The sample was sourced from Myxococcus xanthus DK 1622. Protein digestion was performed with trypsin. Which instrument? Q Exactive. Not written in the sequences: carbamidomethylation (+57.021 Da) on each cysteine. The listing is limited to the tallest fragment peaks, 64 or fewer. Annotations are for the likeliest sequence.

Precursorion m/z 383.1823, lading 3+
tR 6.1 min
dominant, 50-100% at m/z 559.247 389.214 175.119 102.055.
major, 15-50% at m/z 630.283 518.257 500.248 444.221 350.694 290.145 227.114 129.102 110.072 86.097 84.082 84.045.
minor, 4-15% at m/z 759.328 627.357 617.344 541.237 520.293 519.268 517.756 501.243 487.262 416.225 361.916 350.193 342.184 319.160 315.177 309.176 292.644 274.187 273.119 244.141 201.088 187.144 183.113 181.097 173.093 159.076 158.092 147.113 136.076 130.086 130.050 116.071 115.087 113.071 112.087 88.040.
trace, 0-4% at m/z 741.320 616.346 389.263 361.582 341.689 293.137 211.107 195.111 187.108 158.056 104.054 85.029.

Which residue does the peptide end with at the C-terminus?
R (arginine).

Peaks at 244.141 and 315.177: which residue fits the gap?
The interval measures 71.036 and matches alanine (A), residue mass 71.037.

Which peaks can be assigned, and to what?
175.119,y1 +R
290.145,y2 +D
389.214,y3 +V
195.111,y3++
518.257,y4 +E
244.141,b2 +SR
315.177,b3 +A
158.092,b3++
444.221,b4 +E
559.247,b5 +D
630.283,b6 +A
759.328,b7 +E
273.119,y2-NH3
500.248,y4-H2O
227.114,b2-NH3
541.237,b5-H2O
741.320,b7-H2O
416.225,a4
173.093,internal-AE-CO
201.088,internal-AE
84.045,immonium E-H2O
88.040,immonium D
102.055,immonium E
112.087,immonium R-NH3

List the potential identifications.
SRAEDAEVDR
Match probability: 99%
Other contenders: n/a

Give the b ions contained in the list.
b2, b3, b4, b5, b6 and b7.

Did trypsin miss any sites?
1 in total, after R2.

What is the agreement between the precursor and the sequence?
Against the calculated m/z of 383.1828, the error is -1.3 ppm.